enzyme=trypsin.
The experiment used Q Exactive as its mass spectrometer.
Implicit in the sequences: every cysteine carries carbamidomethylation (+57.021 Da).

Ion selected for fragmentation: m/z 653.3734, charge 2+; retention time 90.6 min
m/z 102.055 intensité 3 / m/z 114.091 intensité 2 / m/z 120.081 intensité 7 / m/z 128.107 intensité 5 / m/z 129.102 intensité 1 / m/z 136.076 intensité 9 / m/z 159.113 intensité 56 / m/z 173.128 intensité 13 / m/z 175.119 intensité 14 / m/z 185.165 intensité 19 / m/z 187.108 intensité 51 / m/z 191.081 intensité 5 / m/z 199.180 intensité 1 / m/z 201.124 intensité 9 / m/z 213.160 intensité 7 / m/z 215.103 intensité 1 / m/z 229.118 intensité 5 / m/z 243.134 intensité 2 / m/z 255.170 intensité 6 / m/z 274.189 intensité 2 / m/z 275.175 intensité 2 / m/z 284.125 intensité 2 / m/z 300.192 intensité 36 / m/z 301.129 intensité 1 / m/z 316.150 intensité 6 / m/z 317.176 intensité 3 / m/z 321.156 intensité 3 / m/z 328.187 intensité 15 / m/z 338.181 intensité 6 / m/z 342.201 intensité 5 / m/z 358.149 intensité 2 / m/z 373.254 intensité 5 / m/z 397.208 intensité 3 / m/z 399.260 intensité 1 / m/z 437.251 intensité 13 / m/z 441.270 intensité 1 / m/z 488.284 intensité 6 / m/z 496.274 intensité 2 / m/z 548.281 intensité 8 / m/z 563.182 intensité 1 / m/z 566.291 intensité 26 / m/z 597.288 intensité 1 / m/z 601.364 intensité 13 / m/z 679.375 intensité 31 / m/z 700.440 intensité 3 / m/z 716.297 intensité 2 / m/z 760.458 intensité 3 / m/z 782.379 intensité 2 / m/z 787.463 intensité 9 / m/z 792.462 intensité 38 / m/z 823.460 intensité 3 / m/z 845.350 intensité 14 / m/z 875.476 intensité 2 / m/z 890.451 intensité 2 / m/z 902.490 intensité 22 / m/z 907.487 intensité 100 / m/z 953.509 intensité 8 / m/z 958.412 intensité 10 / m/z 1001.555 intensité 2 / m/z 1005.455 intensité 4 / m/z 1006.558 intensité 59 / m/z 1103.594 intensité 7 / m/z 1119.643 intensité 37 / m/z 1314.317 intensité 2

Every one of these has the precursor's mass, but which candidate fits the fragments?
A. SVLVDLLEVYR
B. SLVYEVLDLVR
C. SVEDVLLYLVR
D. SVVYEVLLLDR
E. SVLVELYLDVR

Option A. Matched b and y ions per candidate: 12 for A, 5 for B, 5 for C, 3 for D and 8 for E.

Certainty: high, 99%
Peak assignments: 102.055 [Imm-E]; 136.076 [Imm-Y]; 159.113 [a2]; 175.119 [y1]; 185.165 [int VL-CO]; 187.108 [b2]; 201.124 [int DL-CO]; 213.160 [int VL]; 215.103 [int VD]; 229.118 [int DL]; 243.134 [int LE]; 300.192 [b3]; 321.156 [y2-NH3]; 328.187 [int LVD]; 338.181 [y2]; 342.201 [int DLL]; 399.260 [b4]; 437.251 [y3]; 441.270 [int LVDL]; 496.274 [b5-H2O]; 548.281 [y4-H2O]; 566.291 [y4]; 679.375 [y5]; 792.462 [y6]; 907.487 [y7]; 1006.558 [y8]; 1119.643 [y9]
Probable second peptide in the scan: GHYTEGAELVDSVLDVVR, 3+, precursor 653.67. Ions: 274.189 [y2]; 358.149 [b3]; 373.254 [y3]; 488.284 [y4]; 601.364 [y5]; 700.440 [y6]; 716.297 [b7]; 787.463 [y7]; 902.490 [y8]; 1001.555 [y9]